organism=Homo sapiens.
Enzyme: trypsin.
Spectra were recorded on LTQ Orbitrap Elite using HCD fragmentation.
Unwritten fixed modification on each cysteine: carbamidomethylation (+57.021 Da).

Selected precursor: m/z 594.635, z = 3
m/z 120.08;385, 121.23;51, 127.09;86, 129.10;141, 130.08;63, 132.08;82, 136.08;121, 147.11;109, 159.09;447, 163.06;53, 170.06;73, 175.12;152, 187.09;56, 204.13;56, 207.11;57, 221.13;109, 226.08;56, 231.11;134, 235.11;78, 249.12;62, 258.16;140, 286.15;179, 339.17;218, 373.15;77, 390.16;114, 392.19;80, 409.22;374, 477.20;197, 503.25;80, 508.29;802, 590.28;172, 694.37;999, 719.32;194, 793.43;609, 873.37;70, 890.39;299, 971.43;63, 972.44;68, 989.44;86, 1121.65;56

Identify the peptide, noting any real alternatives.
SPYEIENGVVWVSFR (99%)

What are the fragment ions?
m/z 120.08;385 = imm. F, 121.23;51 = unassigned, 127.09;86 = unassigned, 129.10;141 = unassigned, 130.08;63 = unassigned, 132.08;82 = unassigned, 136.08;121 = imm. Y, 147.11;109 = unassigned, 159.09;447 = imm. W, 163.06;53 = unassigned, 170.06;73 = unassigned, 175.12;152 = y1, 187.09;56 = unassigned, 204.13;56 = unassigned, 207.11;57 = int(SF-CO), 221.13;109 = unassigned, 226.08;56 = unassigned, 231.11;134 = unassigned, 235.11;78 = int(SF), 249.12;62 = unassigned, 258.16;140 = int(VW-CO), 286.15;179 = int(VW), 339.17;218 = y5-NH3^2, 373.15;77 = unassigned, 390.16;114 = int(PYE), 392.19;80 = y3-NH3, 409.22;374 = y3, 477.20;197 = b4, 503.25;80 = int(PYEI), 508.29;802 = y4, 590.28;172 = b5, 694.37;999 = y5, 719.32;194 = b6, 793.43;609 = y6, 873.37;70 = b8-NH3, 890.39;299 = b8, 971.43;63 = unassigned, 972.44;68 = b9-NH3, 989.44;86 = unassigned, 1121.65;56 = unassigned

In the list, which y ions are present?
y1, y3, y4, y5 and y6.

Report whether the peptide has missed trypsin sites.
Count: 0.